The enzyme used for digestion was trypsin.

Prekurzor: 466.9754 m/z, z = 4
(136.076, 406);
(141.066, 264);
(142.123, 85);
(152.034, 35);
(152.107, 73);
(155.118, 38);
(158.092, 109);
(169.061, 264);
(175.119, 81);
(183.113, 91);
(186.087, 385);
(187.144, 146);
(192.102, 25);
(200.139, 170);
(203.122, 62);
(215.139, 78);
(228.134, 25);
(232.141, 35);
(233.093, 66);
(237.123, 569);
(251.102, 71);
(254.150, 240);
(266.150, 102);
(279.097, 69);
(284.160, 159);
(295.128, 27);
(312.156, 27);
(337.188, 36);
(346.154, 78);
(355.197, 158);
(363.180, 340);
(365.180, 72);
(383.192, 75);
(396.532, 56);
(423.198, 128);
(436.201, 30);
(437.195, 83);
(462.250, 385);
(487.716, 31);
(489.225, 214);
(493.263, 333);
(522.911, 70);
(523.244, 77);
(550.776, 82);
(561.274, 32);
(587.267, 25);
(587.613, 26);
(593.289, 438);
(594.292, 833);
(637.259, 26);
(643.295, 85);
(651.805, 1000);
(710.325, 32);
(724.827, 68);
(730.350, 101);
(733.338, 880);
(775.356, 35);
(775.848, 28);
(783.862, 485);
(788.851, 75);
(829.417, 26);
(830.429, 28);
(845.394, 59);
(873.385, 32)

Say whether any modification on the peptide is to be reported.
The answer is no.

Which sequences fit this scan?
ANLTYDSDRVHMVMGR
Posterior probability: 99%
Other possibilities: none found

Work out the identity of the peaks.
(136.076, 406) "imm Y";
(141.066, 264) "n/a";
(142.123, 85) "n/a";
(152.034, 35) "n/a";
(152.107, 73) "n/a";
(155.118, 38) "n/a";
(158.092, 109) "a2";
(169.061, 264) "b2-NH3";
(175.119, 81) "y1";
(183.113, 91) "n/a";
(186.087, 385) "b2";
(187.144, 146) "internal LT-CO";
(192.102, 25) "n/a";
(200.139, 170) "internal NL-CO";
(203.122, 62) "n/a";
(215.139, 78) "internal LT";
(228.134, 25) "internal NL";
(232.141, 35) "y2";
(233.093, 66) "n/a";
(237.123, 569) "n/a";
(251.102, 71) "internal YD-CO";
(254.150, 240) "n/a";
(266.150, 102) "n/a";
(279.097, 69) "internal YD";
(284.160, 159) "n/a";
(295.128, 27) "n/a";
(312.156, 27) "n/a";
(337.188, 36) "n/a";
(346.154, 78) "y3-NH3";
(355.197, 158) "n/a";
(363.180, 340) "y3";
(365.180, 72) "n/a";
(383.192, 75) "b4-NH3";
(396.532, 56) "y10^3";
(423.198, 128) "n/a";
(436.201, 30) "n/a";
(437.195, 83) "n/a";
(462.250, 385) "y4";
(487.716, 31) "n/a";
(489.225, 214) "y12^3";
(493.263, 333) "y8^2";
(522.911, 70) "y13^3";
(523.244, 77) "y13^3 isotope";
(550.776, 82) "y9^2";
(561.274, 32) "n/a";
(587.267, 25) "n/a";
(587.613, 26) "n/a";
(593.289, 438) "y5";
(594.292, 833) "y10^2";
(637.259, 26) "n/a";
(643.295, 85) "y11-NH3^2";
(651.805, 1000) "y11^2";
(710.325, 32) "n/a";
(724.827, 68) "y12-NH3^2";
(730.350, 101) "y6";
(733.338, 880) "y12^2";
(775.356, 35) "n/a";
(775.848, 28) "n/a";
(783.862, 485) "y13^2";
(788.851, 75) "n/a";
(829.417, 26) "y7";
(830.429, 28) "n/a";
(845.394, 59) "n/a";
(873.385, 32) "n/a"

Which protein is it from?
Outer membrane beta-barrel protein HofC (BB432_07690, A0AAX0RIE3, Helicobacter pylori), residues 179 to 194; the same sequence is also encoded elsewhere (other genes: 15).

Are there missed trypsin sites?
Yes: after R9 (1 in all).

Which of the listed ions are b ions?
b2.

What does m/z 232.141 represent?
The peak at m/z 232.141 is y2: the last 2 residues (GR), charge 1+.